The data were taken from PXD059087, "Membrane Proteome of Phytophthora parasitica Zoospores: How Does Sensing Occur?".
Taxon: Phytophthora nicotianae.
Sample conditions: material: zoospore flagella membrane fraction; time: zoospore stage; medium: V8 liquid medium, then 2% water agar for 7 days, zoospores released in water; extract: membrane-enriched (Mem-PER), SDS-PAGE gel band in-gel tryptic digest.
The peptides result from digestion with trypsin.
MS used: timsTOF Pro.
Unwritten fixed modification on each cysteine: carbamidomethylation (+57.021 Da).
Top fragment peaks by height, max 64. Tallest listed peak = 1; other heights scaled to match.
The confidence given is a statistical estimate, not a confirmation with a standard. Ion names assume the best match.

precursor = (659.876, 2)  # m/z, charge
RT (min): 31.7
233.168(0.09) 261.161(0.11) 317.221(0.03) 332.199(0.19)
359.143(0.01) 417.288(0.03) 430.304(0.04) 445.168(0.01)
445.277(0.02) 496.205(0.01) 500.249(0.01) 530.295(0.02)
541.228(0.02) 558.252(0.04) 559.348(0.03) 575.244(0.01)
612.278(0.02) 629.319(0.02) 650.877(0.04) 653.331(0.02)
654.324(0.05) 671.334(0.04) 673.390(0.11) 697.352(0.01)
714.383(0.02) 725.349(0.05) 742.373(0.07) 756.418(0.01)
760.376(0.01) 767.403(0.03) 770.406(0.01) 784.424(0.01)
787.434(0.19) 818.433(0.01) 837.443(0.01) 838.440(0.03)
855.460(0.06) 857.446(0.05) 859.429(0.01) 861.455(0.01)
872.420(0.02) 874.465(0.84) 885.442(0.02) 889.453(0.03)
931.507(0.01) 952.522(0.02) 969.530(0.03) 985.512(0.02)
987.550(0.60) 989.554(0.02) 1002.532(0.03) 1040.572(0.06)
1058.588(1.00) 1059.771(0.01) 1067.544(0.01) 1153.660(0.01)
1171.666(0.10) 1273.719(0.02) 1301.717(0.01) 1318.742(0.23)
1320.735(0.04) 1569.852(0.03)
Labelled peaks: {"1058.588": "y10", "874.465": "y8", "987.550": "y9", "1318.742": "precursor", "332.199": "b3", "787.434": "y7", "261.161": "b2", "673.390": "y6", "1171.666": "y11", "233.168": "a2", "1040.572": "y10-H2O", "857.446": "y8-NH3", "430.304": "y4", "559.348": "y5", "1002.532": "b9", "889.453": "b8", "317.221": "y3", "985.512": "b9-NH3", "872.420": "b8-NH3", "770.406": "y7-NH3", "1153.660": "y11-H2O", "445.168": "SNNE internal", "861.455": "a8"}
Top hit: FLALSNNELLGK (prob. 0.99)
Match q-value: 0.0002
Observed mass: 1317.737 Da